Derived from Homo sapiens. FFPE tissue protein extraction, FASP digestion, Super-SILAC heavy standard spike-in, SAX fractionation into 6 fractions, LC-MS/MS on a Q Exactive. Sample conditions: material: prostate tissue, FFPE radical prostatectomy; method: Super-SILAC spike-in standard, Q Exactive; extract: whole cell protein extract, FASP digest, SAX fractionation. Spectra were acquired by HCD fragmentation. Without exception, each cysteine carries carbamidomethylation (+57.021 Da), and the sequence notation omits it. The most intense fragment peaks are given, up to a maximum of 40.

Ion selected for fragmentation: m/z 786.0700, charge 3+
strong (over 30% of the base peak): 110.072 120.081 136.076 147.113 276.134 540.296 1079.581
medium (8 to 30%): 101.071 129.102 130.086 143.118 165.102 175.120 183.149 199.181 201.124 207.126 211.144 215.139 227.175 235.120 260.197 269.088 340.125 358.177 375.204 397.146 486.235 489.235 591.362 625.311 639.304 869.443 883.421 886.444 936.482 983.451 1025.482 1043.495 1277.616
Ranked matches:
#1 (-17.03)-QVFQVSHSFPHPLYDMSLLK (probable, 90%)
Mods: cyclisation to pyroglutamate on the N-terminus
Chemical formula: C111H162N26O29S
Precursor neutral mass: 2355.188 Da
Residues the ladder does not order: Q1-F3, S6-F9, P10-H11, P12-L13, Y14-D15, M16-L18
Peak identities:
immonium Q	101.071
immonium H	110.072
immonium F	120.081
y1-H2O	129.102
y1-NH3	130.086
immonium Y	136.076
y1	147.113
PL-CO internal	183.149
LL-CO internal	199.181
SL internal	201.124
PH-CO internal	207.126
PL internal	211.144
LL internal	227.175
PH internal	235.120
y2	260.197
FQ internal	276.134
b3	358.177
VFQ internal	375.204
b4	486.235
PLYD internal	489.235
y9++	540.296
b11++	639.304
y7	869.443
b15++	883.421
y15++	886.444
b17-H2O++	983.451
b9-H2O	1025.482
b9	1043.495
y9	1079.581
b11	1277.616